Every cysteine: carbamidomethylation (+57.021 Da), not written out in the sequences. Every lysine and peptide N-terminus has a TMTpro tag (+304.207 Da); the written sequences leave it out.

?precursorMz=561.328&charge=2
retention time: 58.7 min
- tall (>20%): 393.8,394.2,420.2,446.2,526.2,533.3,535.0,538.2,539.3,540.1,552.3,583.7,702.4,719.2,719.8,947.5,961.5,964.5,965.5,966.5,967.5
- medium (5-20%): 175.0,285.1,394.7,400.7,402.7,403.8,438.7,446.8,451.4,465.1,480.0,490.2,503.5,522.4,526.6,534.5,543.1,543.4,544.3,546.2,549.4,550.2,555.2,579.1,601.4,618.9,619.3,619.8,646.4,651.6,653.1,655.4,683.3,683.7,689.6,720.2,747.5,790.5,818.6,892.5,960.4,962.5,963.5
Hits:
1. DLLTAER [95%]
Elemental formula: C42[13C]7H85N11[15N]2O16
Bonds covered: 6 of 6
Neutral mass: 1120.641 Da
Order not fixed by the main ion series: none
Assigned peaks: {"175.0": "y1", "420.2": "b1", "533.3": "b2", "552.3": "p-H2O++", "646.4": "b3", "702.4": "y6", "747.5": "b4", "790.5": "a5", "818.6": "b5", "947.5": "b6"}

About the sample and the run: The sample under study is from Streptomyces formicae. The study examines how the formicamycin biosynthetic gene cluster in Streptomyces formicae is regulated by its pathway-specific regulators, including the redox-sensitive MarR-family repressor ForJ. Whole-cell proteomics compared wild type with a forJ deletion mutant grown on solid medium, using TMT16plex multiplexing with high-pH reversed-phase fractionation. The sample: material: whole-cell biomass; medium: SFM agar; time: 5 days growth. Digest: trypsin. MS2 spectra: CID, acquired on Orbitrap Eclipse. Low-resolution MS/MS; allow 0.5 m/z on fragment masses.